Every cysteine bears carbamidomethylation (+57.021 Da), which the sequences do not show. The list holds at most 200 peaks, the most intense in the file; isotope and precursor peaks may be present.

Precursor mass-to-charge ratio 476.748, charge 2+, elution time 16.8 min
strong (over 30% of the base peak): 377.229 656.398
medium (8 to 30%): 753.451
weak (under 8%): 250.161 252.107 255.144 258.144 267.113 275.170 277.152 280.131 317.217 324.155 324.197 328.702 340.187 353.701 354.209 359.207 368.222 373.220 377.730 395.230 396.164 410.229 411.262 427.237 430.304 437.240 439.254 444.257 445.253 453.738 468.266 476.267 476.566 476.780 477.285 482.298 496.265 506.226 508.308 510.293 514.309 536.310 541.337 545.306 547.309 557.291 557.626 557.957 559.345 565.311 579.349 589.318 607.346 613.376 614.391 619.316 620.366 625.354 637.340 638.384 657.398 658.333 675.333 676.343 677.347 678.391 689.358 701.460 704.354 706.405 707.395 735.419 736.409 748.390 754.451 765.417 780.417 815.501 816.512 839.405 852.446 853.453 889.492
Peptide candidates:
1. LYMTATPR [0.90]
Formula: C42H69N11O12S
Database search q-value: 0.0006
Protein: Restriction/modification enzyme (MXAN_1808, Q1DBB9)
Location: 357-364
Neutral mass: 951.481 Da
Ion assignments:
676.34 → y6
545.31 → y5
277.15 → b2
677.35 → y6 isotope
839.41 → y7
444.26 → y4
658.33 → y6-H2O
373.22 → y3
255.14 → y2-NH3
427.24 → y4-NH3
Probable second peptide in the scan: HNLSLLQK (2+, m/z 476.78): b2 252.11, y2 275.17, b5 565.31, b6 678.39, y6 701.46, y7 815.50

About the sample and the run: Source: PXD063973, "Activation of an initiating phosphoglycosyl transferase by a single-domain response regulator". The biological source of the sample is Myxococcus xanthus DK 1622. enzyme=trypsin. Instrument: Orbitrap Exploris 480; fragmentation: HCD.